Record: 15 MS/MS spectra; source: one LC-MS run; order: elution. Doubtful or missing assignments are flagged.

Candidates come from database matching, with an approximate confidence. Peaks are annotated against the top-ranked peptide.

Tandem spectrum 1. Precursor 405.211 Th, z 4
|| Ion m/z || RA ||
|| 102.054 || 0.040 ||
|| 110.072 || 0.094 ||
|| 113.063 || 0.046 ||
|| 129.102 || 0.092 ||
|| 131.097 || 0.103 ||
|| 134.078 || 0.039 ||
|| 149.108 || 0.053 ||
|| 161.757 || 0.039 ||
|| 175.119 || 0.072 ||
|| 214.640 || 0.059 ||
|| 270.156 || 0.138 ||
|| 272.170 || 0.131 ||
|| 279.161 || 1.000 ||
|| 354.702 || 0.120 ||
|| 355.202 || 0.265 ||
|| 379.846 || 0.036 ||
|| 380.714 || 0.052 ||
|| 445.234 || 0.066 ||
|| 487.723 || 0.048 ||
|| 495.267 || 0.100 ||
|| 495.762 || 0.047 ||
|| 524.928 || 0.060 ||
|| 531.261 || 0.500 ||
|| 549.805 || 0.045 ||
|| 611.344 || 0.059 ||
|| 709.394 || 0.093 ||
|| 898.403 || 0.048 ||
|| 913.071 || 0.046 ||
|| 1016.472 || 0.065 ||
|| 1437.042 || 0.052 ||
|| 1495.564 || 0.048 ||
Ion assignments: y1+ +R (175.119), y2+ +P (272.170), y3++ +R (214.640), y4++ +E (279.161), y4-H2O++ (270.156), immonium E (102.054)
Call: (ac)-IIIWNM(ox)TMERPR (outside chance) or (ac)-IIIWNMTM(ox)ERPR (outside chance)

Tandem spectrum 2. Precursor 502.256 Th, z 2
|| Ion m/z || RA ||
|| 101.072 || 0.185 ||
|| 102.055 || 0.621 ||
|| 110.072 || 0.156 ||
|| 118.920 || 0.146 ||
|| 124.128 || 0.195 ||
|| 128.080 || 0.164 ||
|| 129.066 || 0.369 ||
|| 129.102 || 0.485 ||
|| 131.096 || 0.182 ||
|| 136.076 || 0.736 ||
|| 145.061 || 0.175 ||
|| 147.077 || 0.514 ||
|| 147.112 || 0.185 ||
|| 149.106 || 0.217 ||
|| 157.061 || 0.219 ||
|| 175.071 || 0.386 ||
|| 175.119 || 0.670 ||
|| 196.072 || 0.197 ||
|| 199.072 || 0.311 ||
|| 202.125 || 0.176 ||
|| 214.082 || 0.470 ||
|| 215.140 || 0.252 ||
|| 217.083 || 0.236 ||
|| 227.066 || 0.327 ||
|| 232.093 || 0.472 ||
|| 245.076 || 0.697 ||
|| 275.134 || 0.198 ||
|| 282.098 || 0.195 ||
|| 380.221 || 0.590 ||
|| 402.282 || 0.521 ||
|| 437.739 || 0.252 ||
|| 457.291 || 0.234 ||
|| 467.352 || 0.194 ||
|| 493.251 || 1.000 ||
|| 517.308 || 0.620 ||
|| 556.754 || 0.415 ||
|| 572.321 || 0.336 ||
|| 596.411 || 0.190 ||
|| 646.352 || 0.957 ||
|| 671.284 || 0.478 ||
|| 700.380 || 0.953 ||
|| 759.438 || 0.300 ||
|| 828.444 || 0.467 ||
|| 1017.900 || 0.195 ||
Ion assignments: y1+ +R (175.119), y3+ +VK (402.282), y4+ +D (517.308), y5+ +E (646.352), y6+ +I (759.438), y6++ (380.221), y7++ +D (437.739), b2+ +ED (245.076), b2-H2O+ (227.066), a1+ (102.055), a2+ (217.083), p-H2O++ (493.251)
Call: EDIEDVKR (secure)
Formula: C41H70N12O17
Theoretical neutral mass: 1002.4982 Da
Explained intensity: 40%
Backbone bonds with an ion: 6 of 7
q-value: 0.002
Order not fixed by the main ion series: V6-K7

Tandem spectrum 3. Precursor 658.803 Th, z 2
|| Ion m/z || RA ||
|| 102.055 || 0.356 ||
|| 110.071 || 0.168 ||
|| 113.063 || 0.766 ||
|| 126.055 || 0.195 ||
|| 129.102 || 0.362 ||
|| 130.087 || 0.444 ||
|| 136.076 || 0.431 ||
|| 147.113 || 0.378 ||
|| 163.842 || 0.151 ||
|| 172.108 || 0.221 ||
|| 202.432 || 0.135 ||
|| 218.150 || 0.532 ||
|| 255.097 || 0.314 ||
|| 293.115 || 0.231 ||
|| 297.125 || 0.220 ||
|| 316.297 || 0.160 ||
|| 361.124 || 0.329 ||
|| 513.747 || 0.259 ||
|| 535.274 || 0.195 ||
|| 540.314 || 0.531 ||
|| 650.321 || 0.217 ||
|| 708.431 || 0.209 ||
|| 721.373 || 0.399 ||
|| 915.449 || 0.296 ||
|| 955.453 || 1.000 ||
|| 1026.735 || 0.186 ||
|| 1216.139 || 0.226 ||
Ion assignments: y1+ +K (147.113), y2+ +A (218.150), y5+ +STE (535.274), y7+ +SV (721.373), y9+ +GH (915.449), y1-H2O+ (129.102), y1-NH3+ (130.087), y10-H2O++ (513.747), b2-H2O+ (255.097), immonium E (102.055), immonium H (110.071)
Call: (ac)-TEEGHSVSTEAK (probable)
Formula: C53H85N15O24
Theoretical neutral mass: 1315.5892 Da
Explained intensity: 42%
Backbone bonds with an ion: 5 of 11
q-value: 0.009
Species: Physcomitrium patens
Order not fixed by the main ion series: T1-E3, G4-H5, S6-V7, S8-E10

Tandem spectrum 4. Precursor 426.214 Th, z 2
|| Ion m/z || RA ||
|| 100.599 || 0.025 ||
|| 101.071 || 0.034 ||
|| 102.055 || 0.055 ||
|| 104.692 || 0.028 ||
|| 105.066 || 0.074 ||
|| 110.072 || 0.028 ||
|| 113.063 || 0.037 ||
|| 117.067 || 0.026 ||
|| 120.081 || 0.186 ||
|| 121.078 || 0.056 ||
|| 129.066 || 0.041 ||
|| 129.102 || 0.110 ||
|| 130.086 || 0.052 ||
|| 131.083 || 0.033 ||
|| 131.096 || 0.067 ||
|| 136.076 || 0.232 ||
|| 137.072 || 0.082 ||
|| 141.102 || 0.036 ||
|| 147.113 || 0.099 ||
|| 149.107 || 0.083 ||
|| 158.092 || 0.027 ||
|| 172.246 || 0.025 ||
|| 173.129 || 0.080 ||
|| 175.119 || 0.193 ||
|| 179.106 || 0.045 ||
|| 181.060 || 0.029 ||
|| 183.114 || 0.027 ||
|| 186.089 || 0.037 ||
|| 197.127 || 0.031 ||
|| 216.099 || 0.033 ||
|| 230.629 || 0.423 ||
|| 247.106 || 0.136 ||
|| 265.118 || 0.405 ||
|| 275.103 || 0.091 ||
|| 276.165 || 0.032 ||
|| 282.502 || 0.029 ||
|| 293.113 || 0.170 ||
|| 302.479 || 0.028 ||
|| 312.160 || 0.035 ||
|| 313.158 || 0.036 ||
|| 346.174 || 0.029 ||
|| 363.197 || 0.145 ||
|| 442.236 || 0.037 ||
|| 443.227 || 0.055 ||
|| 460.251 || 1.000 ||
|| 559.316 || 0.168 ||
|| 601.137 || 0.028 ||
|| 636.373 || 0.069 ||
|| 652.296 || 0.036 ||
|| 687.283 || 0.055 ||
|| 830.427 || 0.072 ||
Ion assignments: y1+ +R (175.119), y2+ +T (276.165), y3+ +S (363.197), y4+ +P (460.251), y4++ (230.629), y5+ +V (559.316), b2+ +EY (293.113), y1-NH3+ (158.092), y3-NH3+ (346.174), y4-H2O+ (442.236), y4-NH3+ (443.227), b2-H2O+ (275.103), a1+ (102.055), a2+ (265.118), internal VP (197.127), immonium Y (136.076)
Call: EYVPSTR (probable)
Formula: C37H58N10O13
Theoretical neutral mass: 850.4185 Da
Explained intensity: 62%
Backbone bonds with an ion: 5 of 6
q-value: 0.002
Species: Physcomitrium patens
Order not fixed by the main ion series: E1-Y2

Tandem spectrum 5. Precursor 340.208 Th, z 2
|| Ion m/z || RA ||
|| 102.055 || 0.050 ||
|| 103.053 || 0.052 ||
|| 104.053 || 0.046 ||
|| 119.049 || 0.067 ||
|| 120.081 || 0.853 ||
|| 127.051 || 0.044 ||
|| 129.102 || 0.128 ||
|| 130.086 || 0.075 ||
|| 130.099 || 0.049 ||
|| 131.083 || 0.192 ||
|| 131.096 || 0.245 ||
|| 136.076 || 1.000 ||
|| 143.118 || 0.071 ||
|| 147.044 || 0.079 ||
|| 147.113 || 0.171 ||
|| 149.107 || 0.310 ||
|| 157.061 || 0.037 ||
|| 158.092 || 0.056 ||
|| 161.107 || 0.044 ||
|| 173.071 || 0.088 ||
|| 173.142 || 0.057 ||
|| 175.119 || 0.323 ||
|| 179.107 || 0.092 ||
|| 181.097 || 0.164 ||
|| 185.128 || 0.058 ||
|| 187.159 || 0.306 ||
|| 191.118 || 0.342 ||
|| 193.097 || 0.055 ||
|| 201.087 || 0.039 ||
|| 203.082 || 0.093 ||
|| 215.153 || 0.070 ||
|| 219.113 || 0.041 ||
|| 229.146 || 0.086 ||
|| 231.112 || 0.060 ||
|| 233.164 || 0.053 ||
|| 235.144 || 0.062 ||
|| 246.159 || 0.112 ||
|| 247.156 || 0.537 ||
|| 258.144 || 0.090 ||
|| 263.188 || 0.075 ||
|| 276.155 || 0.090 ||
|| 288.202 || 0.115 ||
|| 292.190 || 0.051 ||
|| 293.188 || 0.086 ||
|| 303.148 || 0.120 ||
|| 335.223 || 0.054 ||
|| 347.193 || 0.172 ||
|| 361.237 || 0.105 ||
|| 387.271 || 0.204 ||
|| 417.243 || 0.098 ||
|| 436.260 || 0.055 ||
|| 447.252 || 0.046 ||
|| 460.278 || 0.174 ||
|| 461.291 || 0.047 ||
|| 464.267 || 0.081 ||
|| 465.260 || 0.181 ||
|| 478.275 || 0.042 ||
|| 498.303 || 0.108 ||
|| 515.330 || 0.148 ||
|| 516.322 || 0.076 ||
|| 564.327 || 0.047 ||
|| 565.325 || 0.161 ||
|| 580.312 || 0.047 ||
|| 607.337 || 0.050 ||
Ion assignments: nothing assigned
Call: unknown

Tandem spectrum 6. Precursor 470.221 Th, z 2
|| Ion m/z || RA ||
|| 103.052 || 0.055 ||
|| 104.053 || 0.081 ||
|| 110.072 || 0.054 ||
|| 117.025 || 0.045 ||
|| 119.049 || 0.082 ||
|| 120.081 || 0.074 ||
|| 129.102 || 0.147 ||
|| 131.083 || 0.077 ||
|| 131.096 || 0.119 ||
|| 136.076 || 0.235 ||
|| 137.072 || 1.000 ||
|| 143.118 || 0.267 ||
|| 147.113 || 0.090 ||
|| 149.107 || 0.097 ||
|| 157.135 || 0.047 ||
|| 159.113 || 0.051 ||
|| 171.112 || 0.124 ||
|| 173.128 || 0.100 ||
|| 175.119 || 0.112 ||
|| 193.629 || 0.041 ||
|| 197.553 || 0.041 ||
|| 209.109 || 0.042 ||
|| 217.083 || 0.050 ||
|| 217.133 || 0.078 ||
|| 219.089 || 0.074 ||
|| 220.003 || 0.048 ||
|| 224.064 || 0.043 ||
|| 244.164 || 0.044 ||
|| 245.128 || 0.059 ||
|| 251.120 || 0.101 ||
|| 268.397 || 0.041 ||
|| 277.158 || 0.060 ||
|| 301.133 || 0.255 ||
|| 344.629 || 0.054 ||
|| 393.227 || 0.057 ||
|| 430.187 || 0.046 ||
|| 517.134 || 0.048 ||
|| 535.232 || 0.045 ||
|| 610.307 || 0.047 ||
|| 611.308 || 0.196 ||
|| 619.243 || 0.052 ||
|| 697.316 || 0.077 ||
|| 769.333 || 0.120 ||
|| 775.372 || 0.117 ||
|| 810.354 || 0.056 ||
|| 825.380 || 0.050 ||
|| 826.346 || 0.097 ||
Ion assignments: nothing assigned
Call: unknown

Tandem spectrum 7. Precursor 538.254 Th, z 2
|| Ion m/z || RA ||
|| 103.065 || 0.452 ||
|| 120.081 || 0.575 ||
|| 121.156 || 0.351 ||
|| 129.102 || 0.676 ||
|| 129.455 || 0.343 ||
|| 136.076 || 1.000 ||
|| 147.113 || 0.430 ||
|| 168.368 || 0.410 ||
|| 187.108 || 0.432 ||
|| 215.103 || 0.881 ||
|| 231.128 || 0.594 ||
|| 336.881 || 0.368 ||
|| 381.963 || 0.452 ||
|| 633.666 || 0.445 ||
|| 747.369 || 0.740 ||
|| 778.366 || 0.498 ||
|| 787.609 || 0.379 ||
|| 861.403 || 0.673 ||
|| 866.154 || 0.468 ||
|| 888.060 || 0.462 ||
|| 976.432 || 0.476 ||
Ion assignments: y1+ +K (147.113), y6+ (747.369), y7+ +N (861.403), y8+ +D (976.432), b2+ +VD (215.103), y1-H2O+ (129.102), a2+ (187.108)
Call: VDNPSTWEK (probable)
Formula: C47H70N12O17
Theoretical neutral mass: 1074.4982 Da
Explained intensity: 39%
Backbone bonds with an ion: 4 of 8
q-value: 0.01
Species: Physcomitrium patens
Order not fixed by the main ion series: P4-E8

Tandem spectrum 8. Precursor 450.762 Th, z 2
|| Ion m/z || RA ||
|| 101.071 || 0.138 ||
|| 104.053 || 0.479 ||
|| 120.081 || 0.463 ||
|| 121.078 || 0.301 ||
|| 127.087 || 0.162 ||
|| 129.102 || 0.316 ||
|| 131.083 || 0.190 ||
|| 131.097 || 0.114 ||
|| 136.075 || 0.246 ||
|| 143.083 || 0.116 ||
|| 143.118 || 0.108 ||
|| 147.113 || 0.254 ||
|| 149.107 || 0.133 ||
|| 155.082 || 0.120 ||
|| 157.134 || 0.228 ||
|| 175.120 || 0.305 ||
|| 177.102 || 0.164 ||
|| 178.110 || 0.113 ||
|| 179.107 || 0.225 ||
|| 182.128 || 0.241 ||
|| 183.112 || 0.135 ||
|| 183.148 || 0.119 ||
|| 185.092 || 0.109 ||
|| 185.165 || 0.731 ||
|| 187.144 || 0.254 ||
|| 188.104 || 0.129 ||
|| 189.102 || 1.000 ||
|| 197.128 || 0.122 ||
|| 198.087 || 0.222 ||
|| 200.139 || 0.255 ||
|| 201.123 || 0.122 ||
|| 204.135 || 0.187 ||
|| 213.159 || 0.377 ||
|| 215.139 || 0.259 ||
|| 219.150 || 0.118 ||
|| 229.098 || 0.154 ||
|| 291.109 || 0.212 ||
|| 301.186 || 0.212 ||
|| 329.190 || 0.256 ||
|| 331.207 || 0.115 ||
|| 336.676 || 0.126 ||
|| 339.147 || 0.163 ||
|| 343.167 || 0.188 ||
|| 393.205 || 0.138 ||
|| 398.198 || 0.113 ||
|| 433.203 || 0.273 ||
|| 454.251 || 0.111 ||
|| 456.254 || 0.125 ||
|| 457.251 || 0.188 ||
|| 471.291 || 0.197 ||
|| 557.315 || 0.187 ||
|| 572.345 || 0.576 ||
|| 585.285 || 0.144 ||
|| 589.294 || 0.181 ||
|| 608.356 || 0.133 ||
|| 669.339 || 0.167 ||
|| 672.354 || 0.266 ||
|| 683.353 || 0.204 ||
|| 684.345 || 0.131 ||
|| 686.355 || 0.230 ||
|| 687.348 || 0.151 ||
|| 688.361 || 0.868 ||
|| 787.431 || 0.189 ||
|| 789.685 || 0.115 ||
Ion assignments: y1+ +R (175.120), y3+ +GV (331.207), y5+ +EE (589.294), y6+ +V (688.361), y7+ +V (787.431), b2+ +IV (213.159), a2+ (185.165)
Call: IVVEEGVR (favoured)

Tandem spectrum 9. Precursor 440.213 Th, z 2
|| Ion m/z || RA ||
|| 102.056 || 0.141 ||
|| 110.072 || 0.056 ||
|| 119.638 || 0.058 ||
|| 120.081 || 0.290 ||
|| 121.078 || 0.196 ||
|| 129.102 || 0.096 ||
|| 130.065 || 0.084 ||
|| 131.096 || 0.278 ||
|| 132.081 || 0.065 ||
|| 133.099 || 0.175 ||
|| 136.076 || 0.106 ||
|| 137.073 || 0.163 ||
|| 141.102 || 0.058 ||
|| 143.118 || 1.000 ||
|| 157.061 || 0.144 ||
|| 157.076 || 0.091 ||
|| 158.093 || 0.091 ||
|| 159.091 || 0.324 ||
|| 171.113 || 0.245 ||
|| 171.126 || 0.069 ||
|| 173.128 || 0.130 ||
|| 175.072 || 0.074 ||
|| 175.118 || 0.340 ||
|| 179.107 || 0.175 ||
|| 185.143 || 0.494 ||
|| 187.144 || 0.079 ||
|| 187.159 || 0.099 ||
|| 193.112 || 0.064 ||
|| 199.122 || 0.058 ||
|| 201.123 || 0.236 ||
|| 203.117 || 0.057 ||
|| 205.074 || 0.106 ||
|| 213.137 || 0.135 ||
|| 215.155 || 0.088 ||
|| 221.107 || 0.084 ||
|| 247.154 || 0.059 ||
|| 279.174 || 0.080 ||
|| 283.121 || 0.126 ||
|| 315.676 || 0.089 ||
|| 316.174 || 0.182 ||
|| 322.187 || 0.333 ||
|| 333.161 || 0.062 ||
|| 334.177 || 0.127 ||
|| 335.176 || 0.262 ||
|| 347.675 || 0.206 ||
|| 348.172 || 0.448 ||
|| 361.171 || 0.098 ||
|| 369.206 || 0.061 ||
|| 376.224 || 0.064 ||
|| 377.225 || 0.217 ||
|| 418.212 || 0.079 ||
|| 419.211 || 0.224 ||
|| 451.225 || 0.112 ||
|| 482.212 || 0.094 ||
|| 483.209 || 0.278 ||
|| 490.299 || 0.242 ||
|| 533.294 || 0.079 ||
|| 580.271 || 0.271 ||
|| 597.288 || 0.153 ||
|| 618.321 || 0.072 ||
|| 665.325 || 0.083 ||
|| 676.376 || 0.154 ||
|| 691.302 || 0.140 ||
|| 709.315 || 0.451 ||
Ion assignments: y1+ +R (175.118), y2+ +F (322.187), y3+ +E (451.225), y4+ +E (580.271), y5+ +E (709.315), b2+ +GL (171.113), y1-NH3+ (158.093), y5-H2O+ (691.302), a2+ (143.118), immonium E (102.056), immonium F (120.081)
Call: GLEEEFR (probable)
Formula: C38H58N10O14
Theoretical neutral mass: 878.4134 Da
Explained intensity: 32%
Backbone bonds with an ion: 5 of 6
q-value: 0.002
Order not fixed by the main ion series: G1-L2

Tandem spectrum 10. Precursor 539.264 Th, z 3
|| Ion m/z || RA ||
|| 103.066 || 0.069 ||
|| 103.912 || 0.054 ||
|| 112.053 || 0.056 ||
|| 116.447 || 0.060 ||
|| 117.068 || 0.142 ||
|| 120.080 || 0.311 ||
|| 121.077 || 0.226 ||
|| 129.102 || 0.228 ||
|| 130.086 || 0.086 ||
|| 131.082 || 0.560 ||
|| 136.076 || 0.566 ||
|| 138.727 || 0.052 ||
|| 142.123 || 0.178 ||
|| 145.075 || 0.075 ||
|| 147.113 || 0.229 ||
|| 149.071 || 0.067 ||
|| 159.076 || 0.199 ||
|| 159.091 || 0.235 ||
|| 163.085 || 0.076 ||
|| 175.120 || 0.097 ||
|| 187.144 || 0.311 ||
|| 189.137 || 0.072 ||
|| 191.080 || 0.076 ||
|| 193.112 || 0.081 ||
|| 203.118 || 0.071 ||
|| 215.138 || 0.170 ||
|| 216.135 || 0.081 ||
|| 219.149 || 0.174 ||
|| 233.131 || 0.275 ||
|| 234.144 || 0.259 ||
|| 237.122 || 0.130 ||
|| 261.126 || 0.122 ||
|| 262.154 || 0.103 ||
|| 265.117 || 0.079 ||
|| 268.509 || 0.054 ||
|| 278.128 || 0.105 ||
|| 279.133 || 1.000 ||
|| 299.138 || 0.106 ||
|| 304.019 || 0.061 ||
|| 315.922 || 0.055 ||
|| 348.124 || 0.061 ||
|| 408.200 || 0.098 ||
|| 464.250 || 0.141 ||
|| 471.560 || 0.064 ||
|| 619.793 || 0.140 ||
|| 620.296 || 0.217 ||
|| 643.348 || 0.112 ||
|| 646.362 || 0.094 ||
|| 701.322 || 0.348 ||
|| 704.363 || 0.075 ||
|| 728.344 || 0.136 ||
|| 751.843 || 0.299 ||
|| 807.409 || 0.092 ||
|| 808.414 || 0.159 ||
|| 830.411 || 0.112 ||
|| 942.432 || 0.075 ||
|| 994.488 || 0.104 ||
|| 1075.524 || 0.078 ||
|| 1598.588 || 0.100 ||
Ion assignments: y1+ +K (147.113), y2+ +S (234.144), y4+ +VM (464.250), y9+ (1075.524), y10++ +Y (619.793), y11++ +Y (701.322), y12++ +T (751.843), b2+ +IT (215.138), y1-H2O+ (129.102), y1-NH3+ (130.086), y2-H2O+ (216.135), y7-NH3++ (408.200), a2+ (187.144), immonium Y (136.076)
Call: ITYYQDRPDVMSK (secure)
Formula: C71H110N18O23S
Theoretical neutral mass: 1614.7712 Da
Explained intensity: 32%
Backbone bonds with an ion: 7 of 12
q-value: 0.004
Species: Physcomitrium patens
Order not fixed by the main ion series: Q5-D9, V10-M11

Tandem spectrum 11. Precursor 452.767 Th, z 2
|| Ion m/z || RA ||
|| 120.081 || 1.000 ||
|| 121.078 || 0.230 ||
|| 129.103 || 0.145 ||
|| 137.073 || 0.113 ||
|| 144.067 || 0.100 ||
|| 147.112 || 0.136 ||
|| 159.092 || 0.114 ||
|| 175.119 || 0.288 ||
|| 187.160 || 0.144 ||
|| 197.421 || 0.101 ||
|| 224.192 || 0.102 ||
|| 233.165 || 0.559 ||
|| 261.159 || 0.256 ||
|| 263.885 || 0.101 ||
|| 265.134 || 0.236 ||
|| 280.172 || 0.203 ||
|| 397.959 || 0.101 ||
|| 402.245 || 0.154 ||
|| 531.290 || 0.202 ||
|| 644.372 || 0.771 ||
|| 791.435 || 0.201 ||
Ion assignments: y1+ +R (175.119), y3+ +VQ (402.245), y4+ +E (531.290), y5+ +L (644.372), y6+ +F (791.435), b2+ +LF (261.159), a2+ (233.165), immonium F (120.081)
Call: LFLEVQR (probable)
Formula: C42H69N11O11
Theoretical neutral mass: 903.5178 Da
Explained intensity: 65%
Backbone bonds with an ion: 5 of 6
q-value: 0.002
Order not fixed by the main ion series: V5-Q6

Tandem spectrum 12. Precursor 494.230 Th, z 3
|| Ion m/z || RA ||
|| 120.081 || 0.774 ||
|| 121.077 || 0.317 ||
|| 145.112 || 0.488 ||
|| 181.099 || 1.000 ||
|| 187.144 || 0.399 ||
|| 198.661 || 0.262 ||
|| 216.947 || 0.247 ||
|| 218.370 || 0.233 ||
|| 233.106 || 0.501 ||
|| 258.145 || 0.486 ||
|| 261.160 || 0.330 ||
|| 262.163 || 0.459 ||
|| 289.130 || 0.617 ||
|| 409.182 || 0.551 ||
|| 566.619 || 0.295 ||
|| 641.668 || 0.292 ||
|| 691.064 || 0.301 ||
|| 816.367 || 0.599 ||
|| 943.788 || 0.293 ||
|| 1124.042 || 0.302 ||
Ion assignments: nothing assigned
Call: no reliable match

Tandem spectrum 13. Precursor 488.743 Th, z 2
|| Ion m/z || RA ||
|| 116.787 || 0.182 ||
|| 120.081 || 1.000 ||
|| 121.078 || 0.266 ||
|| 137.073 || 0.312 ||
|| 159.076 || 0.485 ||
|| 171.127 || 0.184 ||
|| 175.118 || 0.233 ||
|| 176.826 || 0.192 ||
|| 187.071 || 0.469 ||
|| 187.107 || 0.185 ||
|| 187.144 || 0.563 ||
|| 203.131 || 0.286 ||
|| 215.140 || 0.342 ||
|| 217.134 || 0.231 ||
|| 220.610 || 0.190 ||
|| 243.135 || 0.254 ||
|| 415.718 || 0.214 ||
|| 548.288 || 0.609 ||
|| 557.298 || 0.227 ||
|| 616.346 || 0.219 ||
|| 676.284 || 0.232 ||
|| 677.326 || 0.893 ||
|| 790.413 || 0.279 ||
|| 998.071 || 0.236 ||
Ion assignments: y1+ +R (175.118), y4+ +MLE (548.288), y5+ +E (677.326), y6+ +L (790.413), b2+ +DA (187.071), a2+ (159.076)
Call: DALEMLER (probable)
Formula: C40H69N11O15S
Theoretical neutral mass: 975.4695 Da
Explained intensity: 36%
Backbone bonds with an ion: 4 of 7
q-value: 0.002
Order not fixed by the main ion series: D1-A2, M5-E7

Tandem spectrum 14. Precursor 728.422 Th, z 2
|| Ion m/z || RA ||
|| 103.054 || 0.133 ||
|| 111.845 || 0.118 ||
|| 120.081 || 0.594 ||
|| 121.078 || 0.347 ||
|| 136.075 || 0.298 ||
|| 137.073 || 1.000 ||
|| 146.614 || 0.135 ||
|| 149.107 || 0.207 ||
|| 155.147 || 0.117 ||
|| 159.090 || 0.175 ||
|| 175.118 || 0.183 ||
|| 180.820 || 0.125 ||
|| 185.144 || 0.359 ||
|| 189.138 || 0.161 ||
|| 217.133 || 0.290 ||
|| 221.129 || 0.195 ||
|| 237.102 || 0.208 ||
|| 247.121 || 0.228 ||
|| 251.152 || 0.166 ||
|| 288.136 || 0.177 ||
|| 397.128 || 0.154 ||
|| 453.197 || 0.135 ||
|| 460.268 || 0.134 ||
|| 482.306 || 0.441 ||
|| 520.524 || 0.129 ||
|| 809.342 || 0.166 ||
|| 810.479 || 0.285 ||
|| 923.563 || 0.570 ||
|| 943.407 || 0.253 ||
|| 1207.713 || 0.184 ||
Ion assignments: y1+ +R (175.118), y4+ +PPI (482.306), y7+ +TNL (810.479), y8+ +I (923.563), y12+ (1207.713), b3-H2O+ (288.136), a2+ (221.129), immonium F (120.081)
Call: FTGAGVITNLPPIR (probable)
Formula: C67H110N18O18
Theoretical neutral mass: 1454.8245 Da
Explained intensity: 34%
Backbone bonds with an ion: 5 of 13
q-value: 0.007
Species: Physcomitrium patens
Order not fixed by the main ion series: F1-T2, G3-V6, T8-L10, P11-I13

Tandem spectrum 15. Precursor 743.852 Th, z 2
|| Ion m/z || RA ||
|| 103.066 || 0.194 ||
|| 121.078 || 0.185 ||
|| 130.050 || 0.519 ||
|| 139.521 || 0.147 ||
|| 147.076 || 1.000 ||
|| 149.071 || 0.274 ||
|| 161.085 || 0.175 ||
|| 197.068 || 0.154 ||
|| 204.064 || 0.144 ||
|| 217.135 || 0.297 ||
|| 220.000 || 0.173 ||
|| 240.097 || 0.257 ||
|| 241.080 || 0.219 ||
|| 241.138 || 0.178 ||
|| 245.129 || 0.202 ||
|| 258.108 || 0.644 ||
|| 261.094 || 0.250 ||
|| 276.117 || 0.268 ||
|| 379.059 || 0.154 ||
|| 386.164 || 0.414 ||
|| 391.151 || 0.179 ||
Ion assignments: nothing assigned
Call: no confident match

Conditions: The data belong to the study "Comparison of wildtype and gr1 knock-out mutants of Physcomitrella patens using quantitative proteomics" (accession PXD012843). Species sampled: Physcomitrium patens. Recorded for this sample: material: protonema; treatment: high light; time: 1 h; mixed genotypes: wild type background (plastid roGFP2 sensor line) and gr1 knockout. The sample was digested using trypsin. Mass spectrometer Q Exactive, fragmentation HCD.